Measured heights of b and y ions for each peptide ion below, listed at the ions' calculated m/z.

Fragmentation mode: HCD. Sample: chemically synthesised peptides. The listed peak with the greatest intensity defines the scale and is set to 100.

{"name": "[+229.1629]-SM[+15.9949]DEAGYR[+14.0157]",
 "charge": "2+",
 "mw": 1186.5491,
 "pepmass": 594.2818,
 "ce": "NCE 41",
 "ms2": [[189.135, 100, "y1"], [317.202, 28, "b1"], [352.198, 7, "y2"], [409.219, 11, "y3"], [464.238, 17, "b2"], [480.257, 49, "y4"], [579.265, 13, "b3"], [609.299, 82, "y5"], [708.307, 11, "b4"], [724.326, 25, "y6"], [779.344, 13, "b5"], [836.366, 10, "b6"]]}

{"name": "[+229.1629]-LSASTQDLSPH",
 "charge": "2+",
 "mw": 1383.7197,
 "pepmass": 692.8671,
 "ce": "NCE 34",
 "ms2": [[156.077, 50, "y1"], [253.130, 100, "y2"], [340.162, 9, "y3"], [453.246, 4, "y4"], [568.273, 1, "y5"], [689.403, 8, "b5"], [817.462, 5, "b6"], [932.489, 35, "b7"], [1045.573, 13, "b8"], [1132.605, 21, "b9"]]}

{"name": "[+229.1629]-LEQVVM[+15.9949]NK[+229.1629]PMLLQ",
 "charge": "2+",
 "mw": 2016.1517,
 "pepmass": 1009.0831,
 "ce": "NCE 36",
 "ms2": [[147.076, 12, "y1"], [260.160, 7, "y2"], [343.254, 60, "b1"], [373.245, 3, "y3"], [472.297, 80, "b2"], [600.355, 100, "b3"], [601.338, 36, "y5"], [699.424, 89, "b4"], [708.918, 34, "b8++"], [709.409, 18, "y10++"], [757.444, 4, "b9++"], [798.492, 65, "b5"], [822.965, 24, "b10++"], [879.507, 23, "b11++"], [936.049, 12, "b12++"], [945.528, 6, "b6"], [958.596, 16, "y6"], [1059.571, 7, "b7"], [1072.639, 12, "y7"], [1318.742, 5, "y9"]]}

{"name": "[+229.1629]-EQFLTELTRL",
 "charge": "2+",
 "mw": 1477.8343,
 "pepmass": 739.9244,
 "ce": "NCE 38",
 "ms2": [[288.203, 18, "y2"], [359.213, 91, "b1"], [389.251, 27, "y3"], [487.271, 73, "b2"], [502.335, 55, "y4"], [631.377, 18, "y5"], [634.340, 82, "b3"], [674.377, 64, "b9++"], [732.425, 36, "y6"], [747.424, 82, "b4"], [845.509, 27, "y7"], [848.472, 55, "b5"], [977.514, 100, "b6"], [992.578, 36, "y8"], [1090.598, 27, "b7"], [1120.636, 45, "y9"], [1191.646, 18, "b8"]]}